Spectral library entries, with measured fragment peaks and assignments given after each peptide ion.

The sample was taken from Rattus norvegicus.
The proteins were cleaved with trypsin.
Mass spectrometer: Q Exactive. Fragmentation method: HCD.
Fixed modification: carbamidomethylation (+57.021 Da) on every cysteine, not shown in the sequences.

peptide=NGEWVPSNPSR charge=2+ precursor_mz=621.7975
144.0806 149
147.1125 188
159.0912 108 imm. W
169.0972 55
169.1333 83
171.0913 65
172.0717 151 b2+
173.1290 72
175.1188 115 y1+
183.1485 129
197.1282 88
201.1237 68
211.1444 173
223.1066 53
226.1549 107
246.1812 47
248.1608 53
262.1288 47
278.1236 45
280.1655 77
296.1350 43
298.1759 104
300.8002 45
301.1135 210 b3+
305.1816 75
306.1190 150
321.2277 102
324.0864 54
324.1298 999
324.2277 51
339.2391 67
418.2644 59
421.1809 82
452.3237 47
474.2435 67
487.1937 85 b4+
492.2574 104
502.2408 70
520.2523 245
558.3156 52
575.2909 56
577.2650 50
585.2755 64
586.2642 47 b5+
587.2420 41
593.3049 134
603.2909 355
613.3601 102
613.8499 57
643.3160 43
657.3300 683 y6+
663.3637 148
676.3496 59
700.3971 47
756.3964 127 y7+
774.4010 47
792.4126 224
873.4067 92
905.4901 303
942.4759 242 y8+
1002.4502 224
1018.5755 251
1097.6138 106
1115.6229 366
How sure: firm, 99%

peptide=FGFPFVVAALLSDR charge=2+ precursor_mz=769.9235
150.2404 20
175.1192 248 y1+
177.1026 45 a2+
205.0973 222 b2+
217.1337 635 int. FP-CO
219.1495 31 int. FV-CO
245.1284 890 int. FP
245.1577 29
245.1718 21
247.1458 49 int. FV
256.1641 20 int. AAL
262.1555 55
290.1465 29 y2+
300.7866 33
300.8248 33
302.1501 61 int. GFP
307.1440 59
316.2014 41
341.2184 19 int. VVAA
344.1967 538 int. PFV
352.1675 95 b3+
355.2321 27 int. VAAL
377.1754 115 y3+
392.1960 56 int. FPF
406.2132 24
415.2747 46
421.2249 32 a4+
443.2654 176 int. PFVV
449.2192 76 b4+
486.3050 28
490.2627 159 y4+
514.3017 69 int. PFVVA
520.2908 44
548.2841 43
568.2899 40 a5+
585.3380 58 y5-H2O+
590.3378 28
594.3440 41 y11++
596.2853 57 b5+
603.3462 200 y5+
667.3583 65 a6+
674.3821 408 y6+
695.3526 47 b6+
698.4201 50
745.4197 841 y7+
844.4879 999 y8+
943.5563 716 y9+
1090.6261 435 y10+
1187.3638 31
1187.6770 876 y11+
1265.7167 19
1391.7517 33 y13+
How sure: firm, 99%